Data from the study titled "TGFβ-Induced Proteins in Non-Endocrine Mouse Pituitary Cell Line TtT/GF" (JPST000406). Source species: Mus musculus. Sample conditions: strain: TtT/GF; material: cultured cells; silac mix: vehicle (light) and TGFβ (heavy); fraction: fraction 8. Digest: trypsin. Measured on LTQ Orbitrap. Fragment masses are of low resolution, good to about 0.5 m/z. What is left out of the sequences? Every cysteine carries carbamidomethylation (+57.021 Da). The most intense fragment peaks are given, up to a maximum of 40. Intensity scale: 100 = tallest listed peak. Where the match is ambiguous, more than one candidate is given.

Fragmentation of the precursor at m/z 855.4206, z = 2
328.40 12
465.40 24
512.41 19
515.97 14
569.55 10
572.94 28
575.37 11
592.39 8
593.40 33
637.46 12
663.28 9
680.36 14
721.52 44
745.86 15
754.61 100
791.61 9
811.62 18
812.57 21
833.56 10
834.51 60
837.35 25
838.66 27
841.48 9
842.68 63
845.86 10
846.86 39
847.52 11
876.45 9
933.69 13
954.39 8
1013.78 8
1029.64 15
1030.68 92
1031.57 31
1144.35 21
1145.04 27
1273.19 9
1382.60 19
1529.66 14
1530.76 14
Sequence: SDSFENPVLQQHFR[Label:13C(6)]
P(correct): 99%
Competing matches: nothing close
Modifications: a heavy SILAC label on R14 | Calculated mass: 1708.8265 Da | Precursor error: +0.1 ppm | Bond coverage: 11 of 13 | Precursor neutral mass: 1708.827 Da | Order taken from the database: S1-D2, S3-F4
Assignments:
328.40 12 y2
465.40 24 y3
512.41 19 ?
515.97 14 y8++
569.55 10 ?
572.94 28 y9++
575.37 11 y4-H2O
592.39 8 ?
593.40 33 y4
637.46 12 y10++
663.28 9 b6-NH3
680.36 14 b6
721.52 44 y5
745.86 15 ?
754.61 100 y12++
791.61 9 ?
811.62 18 ?
812.57 21 ?
833.56 10 ?
834.51 60 y6
837.35 25 ?
838.66 27 ?
841.48 9 ?
842.68 63 ?
845.86 10 ?
846.86 39 parent-H2O++
847.52 11 ?
876.45 9 b8
933.69 13 y7
954.39 8 ?
1013.78 8 y8-NH3
1029.64 15 ?
1030.68 92 y8
1031.57 31 y8 isotope
1144.35 21 ?
1145.04 27 ?
1273.19 9 ?
1382.60 19 b12
1529.66 14 b13
1530.76 14 b13 isotope